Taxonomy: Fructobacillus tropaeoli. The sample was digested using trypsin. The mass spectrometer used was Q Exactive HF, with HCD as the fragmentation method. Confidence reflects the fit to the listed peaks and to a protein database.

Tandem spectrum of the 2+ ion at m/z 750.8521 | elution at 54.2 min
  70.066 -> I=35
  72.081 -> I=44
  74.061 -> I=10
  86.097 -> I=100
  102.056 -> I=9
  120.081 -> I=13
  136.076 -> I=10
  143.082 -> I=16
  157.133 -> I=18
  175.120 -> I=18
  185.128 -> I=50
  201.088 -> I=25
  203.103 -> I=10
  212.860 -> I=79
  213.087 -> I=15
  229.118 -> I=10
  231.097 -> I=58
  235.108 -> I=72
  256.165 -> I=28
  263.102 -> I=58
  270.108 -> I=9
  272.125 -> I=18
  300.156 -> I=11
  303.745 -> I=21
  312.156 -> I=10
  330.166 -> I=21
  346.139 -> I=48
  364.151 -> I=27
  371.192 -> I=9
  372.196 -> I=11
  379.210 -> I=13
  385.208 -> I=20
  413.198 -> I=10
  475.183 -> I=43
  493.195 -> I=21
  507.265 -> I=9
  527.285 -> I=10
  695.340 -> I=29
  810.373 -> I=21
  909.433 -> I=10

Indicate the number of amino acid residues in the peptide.
The peptide has 13 residues.

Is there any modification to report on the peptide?
No modifications to list.

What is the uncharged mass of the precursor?
1499.690 Da, calculated as (m/z − 1.00728) × 2.

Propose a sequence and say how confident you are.
DFTEVVDSTQGFR
Estimated probability: 99%
Lower-ranked matches: -

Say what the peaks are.
235.108: a2 | 231.097: internal TE | 263.102: b2 | 346.139: b3-18 | 72.081: V immonium | 475.183: b4-18 | 695.340: y6 | 364.151: b3 | 330.166: internal TEV | 493.195: b4 | 810.373: y7 | 175.120: y1 | 213.087: internal TE-18 | 120.081: F immonium | 379.210: y3 | 229.118: internal EV | 74.061: T immonium | 203.103: internal TE-28 | 909.433: y8 | 312.156: internal TEV-18 | 507.265: y4 | 102.056: E immonium

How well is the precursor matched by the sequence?
theoretical_mz=750.8519; error=+0.3 ppm.

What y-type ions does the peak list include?
y1, y3, y4, y6, y7 and y8.

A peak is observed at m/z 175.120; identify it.
The signal at m/z 175.120 corresponds to y1, namely the last residue (R), charge 1+.

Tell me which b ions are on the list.
b2, b3 and b4.